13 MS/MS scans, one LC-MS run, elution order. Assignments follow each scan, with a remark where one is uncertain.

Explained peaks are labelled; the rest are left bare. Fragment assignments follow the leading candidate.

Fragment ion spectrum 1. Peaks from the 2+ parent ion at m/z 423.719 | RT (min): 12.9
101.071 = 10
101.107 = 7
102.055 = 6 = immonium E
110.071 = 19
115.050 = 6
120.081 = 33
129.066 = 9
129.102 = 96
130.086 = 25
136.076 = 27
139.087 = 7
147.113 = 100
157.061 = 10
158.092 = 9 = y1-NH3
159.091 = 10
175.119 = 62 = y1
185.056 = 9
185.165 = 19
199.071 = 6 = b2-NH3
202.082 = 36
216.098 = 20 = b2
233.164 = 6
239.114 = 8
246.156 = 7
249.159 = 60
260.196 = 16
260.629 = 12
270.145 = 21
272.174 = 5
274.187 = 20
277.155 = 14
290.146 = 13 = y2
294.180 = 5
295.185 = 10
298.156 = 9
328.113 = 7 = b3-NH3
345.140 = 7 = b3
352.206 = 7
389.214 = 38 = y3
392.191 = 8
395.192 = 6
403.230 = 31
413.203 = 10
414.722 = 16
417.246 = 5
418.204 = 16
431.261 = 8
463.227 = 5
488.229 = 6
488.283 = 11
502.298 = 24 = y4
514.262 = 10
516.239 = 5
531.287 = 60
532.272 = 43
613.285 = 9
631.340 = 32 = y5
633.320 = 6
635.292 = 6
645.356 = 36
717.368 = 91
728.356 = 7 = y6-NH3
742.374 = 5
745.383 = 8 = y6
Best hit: TNELVDR [0.95]
Elemental formula: C34H59N11O14
Order taken from the database: none

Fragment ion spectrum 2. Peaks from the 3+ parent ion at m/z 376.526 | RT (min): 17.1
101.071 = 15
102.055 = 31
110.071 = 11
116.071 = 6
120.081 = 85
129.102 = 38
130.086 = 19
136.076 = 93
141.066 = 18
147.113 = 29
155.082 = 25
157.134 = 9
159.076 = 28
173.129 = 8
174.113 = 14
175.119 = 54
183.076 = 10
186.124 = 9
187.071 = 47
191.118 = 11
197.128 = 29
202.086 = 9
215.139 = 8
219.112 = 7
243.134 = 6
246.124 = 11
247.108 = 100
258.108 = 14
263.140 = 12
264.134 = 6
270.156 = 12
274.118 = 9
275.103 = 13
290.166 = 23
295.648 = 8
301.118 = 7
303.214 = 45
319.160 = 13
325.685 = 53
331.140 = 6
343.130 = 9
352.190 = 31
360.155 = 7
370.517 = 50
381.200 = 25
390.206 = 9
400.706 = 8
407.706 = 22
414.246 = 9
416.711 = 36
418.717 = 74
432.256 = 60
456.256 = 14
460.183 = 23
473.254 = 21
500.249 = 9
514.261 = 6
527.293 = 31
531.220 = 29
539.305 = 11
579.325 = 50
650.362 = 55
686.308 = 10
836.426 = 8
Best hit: no confident match

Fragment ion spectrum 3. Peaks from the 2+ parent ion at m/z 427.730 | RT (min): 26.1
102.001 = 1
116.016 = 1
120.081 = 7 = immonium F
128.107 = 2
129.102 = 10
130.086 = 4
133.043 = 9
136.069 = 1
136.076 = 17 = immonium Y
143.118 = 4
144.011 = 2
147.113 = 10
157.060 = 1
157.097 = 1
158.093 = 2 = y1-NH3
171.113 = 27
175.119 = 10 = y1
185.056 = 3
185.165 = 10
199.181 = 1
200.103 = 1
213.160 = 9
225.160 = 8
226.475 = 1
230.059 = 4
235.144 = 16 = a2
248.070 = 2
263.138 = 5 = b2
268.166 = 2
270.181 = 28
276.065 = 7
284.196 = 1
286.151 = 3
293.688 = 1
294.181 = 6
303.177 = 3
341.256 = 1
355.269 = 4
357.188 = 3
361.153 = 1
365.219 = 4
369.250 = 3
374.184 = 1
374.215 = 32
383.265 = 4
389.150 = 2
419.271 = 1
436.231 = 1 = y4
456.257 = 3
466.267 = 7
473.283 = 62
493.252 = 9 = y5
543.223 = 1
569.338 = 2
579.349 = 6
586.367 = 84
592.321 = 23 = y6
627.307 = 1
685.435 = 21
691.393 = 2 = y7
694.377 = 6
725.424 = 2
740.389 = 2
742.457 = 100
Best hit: YVVGGGFR [0.85]
Elemental formula: C40H59N11O10
Order taken from the database: G5-F7
Looks chimeric with: C[+57.0215]DLTAFK (2+), giving 147.113 [y1], 276.065 [b2], 294.181 [y2], 365.219 [y3], 389.150 [b3], 466.267 [y4], 579.349 [y5], 694.377 [y6]

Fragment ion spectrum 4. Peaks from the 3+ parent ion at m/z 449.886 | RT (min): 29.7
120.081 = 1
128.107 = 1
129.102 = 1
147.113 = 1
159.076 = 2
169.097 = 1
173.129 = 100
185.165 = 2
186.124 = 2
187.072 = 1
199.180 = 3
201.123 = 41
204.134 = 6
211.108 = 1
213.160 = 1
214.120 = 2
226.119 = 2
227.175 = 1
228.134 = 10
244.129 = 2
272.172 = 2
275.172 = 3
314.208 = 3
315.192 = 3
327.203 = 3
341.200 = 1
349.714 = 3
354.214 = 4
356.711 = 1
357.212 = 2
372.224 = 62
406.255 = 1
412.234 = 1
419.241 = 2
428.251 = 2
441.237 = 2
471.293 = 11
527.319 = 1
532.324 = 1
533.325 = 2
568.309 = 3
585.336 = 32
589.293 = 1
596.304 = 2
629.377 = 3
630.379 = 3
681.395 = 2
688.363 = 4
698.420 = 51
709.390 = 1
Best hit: no reliable match
A peptide near this m/z would explain some peaks: SLLNVPAGK (2+), giving 147.113 [y1], 201.123 [b2], 204.134 [y2], 275.172 [y3], 314.208 [b3], 372.224 [y4], 428.251 [b4], 471.293 [y5], 527.319 [b5], 585.336 [y6], 698.420 [y7]

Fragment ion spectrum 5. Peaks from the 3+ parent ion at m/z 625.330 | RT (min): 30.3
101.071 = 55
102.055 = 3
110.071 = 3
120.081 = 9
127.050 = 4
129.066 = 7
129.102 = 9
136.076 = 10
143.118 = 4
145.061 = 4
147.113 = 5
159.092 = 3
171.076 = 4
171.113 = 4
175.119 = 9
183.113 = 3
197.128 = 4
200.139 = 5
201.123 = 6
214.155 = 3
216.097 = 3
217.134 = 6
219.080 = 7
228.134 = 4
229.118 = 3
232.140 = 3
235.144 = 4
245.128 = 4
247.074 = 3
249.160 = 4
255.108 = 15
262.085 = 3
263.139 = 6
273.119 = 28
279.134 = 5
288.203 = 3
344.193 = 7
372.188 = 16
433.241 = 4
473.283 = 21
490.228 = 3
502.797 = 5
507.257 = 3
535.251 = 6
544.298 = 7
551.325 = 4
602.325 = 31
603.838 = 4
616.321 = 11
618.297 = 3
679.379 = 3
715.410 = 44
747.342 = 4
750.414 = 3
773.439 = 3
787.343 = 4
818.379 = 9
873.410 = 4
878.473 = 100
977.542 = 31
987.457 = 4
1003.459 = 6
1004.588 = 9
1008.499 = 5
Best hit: no confident match

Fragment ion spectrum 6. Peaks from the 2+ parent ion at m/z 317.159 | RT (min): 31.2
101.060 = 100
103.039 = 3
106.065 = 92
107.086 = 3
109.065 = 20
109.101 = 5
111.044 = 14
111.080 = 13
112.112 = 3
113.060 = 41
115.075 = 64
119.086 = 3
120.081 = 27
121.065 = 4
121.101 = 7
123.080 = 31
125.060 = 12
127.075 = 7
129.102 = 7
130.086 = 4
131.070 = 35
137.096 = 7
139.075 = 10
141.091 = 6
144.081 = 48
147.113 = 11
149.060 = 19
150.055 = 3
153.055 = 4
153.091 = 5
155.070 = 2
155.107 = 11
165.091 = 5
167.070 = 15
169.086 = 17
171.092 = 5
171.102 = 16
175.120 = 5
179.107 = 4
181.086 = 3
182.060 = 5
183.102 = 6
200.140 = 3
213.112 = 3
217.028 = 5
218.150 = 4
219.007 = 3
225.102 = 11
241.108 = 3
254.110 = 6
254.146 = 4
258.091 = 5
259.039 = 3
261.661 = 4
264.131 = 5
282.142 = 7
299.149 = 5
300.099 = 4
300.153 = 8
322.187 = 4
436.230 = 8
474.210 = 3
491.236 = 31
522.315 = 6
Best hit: no confident match

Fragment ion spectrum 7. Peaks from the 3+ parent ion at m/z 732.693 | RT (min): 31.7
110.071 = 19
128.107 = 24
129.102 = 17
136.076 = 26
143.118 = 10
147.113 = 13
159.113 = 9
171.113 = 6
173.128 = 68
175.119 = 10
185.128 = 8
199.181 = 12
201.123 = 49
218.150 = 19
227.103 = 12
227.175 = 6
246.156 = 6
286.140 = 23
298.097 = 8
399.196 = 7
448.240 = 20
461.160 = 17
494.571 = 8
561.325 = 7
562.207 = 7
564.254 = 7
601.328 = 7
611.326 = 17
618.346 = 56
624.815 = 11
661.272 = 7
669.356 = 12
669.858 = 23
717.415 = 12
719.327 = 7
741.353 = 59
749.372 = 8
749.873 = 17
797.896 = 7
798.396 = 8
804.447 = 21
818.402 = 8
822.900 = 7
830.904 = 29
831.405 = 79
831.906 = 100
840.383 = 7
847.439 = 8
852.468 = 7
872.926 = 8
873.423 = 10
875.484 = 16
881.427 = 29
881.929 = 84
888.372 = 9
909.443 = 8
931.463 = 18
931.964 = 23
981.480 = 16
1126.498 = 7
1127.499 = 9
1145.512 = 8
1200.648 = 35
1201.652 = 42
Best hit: none found

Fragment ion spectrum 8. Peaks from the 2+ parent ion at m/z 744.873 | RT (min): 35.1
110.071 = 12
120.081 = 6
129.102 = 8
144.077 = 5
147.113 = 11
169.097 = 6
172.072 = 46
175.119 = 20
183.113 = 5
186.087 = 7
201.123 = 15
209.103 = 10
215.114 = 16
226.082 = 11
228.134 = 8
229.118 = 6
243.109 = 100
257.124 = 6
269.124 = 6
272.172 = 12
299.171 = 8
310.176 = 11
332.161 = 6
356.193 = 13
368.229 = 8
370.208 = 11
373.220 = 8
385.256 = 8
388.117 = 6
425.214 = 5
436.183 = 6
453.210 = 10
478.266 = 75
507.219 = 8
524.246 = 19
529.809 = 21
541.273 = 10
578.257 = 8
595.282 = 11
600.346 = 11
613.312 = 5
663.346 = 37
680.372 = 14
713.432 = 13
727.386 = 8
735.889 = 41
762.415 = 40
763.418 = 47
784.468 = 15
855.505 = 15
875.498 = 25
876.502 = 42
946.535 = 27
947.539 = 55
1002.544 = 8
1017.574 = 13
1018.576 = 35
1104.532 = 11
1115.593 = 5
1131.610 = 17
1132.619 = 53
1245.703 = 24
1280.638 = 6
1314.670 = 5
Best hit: none found
A peptide near this m/z would explain some peaks: NGALNAAIVGQPAYK (2+), giving 147.113 [y1], 172.072 [b2], 243.109 [b3], 310.176 [y2], 356.193 [b4], 478.266 [y4], 541.273 [b6], 663.346 [y6], 762.415 [y7], 875.498 [y8], 946.535 [y9], 1017.574 [y10], 1131.610 [y11]

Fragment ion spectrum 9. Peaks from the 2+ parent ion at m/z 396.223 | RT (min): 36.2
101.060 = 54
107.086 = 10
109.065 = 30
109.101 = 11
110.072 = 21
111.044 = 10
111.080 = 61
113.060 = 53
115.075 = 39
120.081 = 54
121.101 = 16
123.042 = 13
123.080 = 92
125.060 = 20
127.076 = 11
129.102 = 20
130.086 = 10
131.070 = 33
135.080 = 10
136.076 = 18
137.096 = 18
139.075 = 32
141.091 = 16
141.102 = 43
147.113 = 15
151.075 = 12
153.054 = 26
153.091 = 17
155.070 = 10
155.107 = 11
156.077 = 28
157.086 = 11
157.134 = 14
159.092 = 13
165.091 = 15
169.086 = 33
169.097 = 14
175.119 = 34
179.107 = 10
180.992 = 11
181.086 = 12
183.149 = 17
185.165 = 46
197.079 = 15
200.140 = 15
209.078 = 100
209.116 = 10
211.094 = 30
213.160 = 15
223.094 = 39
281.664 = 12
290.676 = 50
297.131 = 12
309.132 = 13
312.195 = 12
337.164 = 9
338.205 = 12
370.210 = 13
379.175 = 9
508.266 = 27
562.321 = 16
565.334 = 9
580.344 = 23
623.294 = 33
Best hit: no reliable match

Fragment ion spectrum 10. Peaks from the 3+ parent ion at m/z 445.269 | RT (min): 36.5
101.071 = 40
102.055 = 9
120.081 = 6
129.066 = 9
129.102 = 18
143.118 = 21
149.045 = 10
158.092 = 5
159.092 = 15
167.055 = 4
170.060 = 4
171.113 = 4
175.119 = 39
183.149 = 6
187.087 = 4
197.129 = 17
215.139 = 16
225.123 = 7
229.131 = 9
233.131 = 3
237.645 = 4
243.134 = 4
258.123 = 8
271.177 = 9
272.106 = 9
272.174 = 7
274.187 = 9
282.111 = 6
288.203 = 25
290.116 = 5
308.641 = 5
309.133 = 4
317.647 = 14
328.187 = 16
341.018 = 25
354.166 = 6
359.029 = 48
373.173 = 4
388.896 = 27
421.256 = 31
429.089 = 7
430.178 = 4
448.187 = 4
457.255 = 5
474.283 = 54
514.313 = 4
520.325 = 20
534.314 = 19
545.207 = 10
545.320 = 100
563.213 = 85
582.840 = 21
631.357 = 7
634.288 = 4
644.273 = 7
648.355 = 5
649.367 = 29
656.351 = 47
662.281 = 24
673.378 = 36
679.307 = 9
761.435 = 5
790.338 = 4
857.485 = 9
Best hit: unidentified

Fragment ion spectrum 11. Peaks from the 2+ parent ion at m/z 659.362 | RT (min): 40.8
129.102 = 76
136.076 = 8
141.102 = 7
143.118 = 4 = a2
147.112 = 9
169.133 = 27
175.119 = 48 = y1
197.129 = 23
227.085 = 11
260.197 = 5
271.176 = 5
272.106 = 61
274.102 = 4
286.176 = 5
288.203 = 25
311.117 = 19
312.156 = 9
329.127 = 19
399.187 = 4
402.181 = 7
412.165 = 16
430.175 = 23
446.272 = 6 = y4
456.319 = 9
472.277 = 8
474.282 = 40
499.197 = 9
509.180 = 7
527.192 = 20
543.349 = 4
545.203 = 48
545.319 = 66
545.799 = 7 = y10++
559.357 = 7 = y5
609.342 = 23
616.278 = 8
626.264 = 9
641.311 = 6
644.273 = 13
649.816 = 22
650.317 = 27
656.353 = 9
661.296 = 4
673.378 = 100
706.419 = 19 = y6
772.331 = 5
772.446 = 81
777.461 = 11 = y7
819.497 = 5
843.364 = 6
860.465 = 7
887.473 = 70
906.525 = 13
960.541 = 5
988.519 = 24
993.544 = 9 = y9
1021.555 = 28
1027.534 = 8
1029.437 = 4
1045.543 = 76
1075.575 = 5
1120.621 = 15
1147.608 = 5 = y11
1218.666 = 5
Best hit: VAGPSEAFIITGR [0.90]
Elemental formula: C59H96N16O18
Order taken from the database: V1-A2, S5-E6, I10-G12
Looks chimeric with: VPVDSIYSPVLK (2+), giving 147.112 [y1], 197.129 [b2], 260.197 [y2], 456.319 [y4], 543.349 [y5], 819.497 [y7], 906.525 [y8], 1021.555 [y9], 1120.621 [y10]

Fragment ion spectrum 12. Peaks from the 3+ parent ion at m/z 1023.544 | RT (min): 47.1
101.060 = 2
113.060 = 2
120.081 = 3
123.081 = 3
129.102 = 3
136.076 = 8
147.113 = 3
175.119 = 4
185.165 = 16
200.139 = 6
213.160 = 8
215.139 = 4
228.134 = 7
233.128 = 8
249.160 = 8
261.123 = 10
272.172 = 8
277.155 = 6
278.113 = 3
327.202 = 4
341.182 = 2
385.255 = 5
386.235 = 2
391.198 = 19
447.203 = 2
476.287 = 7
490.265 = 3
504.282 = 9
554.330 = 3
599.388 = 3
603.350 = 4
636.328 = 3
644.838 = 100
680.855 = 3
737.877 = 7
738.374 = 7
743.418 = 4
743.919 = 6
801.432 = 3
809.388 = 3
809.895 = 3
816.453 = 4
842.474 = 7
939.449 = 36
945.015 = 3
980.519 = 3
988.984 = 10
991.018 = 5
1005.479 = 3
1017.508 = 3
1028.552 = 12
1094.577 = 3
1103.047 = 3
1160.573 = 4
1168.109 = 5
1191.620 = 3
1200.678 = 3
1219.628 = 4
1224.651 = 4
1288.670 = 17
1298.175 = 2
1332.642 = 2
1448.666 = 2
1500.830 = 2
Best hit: unidentified

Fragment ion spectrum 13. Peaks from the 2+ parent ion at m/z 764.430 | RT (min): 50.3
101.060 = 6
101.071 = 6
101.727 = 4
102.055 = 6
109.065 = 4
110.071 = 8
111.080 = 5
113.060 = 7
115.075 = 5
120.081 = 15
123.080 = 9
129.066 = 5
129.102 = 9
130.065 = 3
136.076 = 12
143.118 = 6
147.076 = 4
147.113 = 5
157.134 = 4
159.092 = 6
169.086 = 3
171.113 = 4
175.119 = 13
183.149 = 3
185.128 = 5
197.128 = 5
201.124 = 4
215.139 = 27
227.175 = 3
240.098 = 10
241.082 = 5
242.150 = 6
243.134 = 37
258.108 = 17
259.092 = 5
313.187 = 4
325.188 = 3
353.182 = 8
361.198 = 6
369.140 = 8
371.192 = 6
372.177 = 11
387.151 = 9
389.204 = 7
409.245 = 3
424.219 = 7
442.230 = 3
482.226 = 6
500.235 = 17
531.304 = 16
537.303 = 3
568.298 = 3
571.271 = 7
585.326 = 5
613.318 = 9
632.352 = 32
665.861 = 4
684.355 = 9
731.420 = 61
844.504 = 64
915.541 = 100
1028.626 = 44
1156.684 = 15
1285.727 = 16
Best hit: unidentified

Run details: Proteolytic enzyme: trypsin. Instrument used: Orbitrap Exploris 480. Fragmentation used: HCD.